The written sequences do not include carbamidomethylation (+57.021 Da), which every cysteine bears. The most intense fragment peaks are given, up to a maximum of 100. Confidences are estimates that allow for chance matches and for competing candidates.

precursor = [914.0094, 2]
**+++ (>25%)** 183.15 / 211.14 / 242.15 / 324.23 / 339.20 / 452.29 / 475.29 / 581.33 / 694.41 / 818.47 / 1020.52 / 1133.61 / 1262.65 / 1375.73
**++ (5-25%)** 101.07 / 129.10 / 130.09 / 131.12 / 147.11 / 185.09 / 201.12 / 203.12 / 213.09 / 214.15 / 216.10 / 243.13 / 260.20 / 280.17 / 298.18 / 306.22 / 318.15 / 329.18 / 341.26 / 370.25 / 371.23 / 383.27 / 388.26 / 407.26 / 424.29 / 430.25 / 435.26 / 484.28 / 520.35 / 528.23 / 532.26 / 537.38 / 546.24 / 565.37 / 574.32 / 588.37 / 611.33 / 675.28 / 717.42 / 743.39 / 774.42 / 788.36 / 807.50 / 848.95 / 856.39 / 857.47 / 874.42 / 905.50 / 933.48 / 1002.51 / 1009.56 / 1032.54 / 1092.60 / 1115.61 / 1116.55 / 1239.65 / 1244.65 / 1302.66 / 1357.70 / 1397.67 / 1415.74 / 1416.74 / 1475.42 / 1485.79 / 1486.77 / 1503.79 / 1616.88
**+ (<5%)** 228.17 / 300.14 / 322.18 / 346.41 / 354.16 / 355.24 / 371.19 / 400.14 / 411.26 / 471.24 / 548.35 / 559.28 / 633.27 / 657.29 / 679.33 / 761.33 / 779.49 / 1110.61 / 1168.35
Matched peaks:
101.07,Imm-Q
129.10,y1-H2O
130.09,y1-NH3
147.11,y1
183.15,a2
201.12,internal IS
211.14,b2
214.15,internal LQ-CO
216.10,internal SQ
242.15,internal LQ
243.13,internal IE
260.20,y2
306.22,b3-H2O
324.23,b3
329.18,internal LSQ
339.20,internal PLQ
355.24,internal LQI
370.25,y3-H2O
371.23,y3-NH3
388.26,y3
424.29,a4
435.26,b4-NH3
452.29,b4
475.29,y4
484.28,internal LQIE
537.38,a5
548.35,b5-NH3
565.37,b5
581.33,internal PLQIE
588.37,y5
694.41,b6
717.42,y6
743.39,y13-H2O(2+)
807.50,b7
818.47,y7
848.95,y15-NH3(2+)
857.47,y15(2+)
905.50,parent-NH3(2+)
933.48,y8
1002.51,y9-H2O
1009.56,b9
1020.52,y9
1092.60,b10-H2O
1110.61,b10
1133.61,y10
1239.65,b11
1244.65,y11-H2O
1262.65,y11
1375.73,y12
1485.79,y13-H2O
1486.77,y13-NH3
1503.79,y13
1616.88,y14
Best match: LPLQIEISDTELSQIK (99%)
Mods: none
Molecular formula: C81H139N19O28
Mass error: +0.3 ppm
Cleavages seen: 15 of 15
Precursor neutral mass: 1826.004 Da

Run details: Recorded for this sample: run type: standard. Fragmented using HCD. The sample consists of synthetic peptides.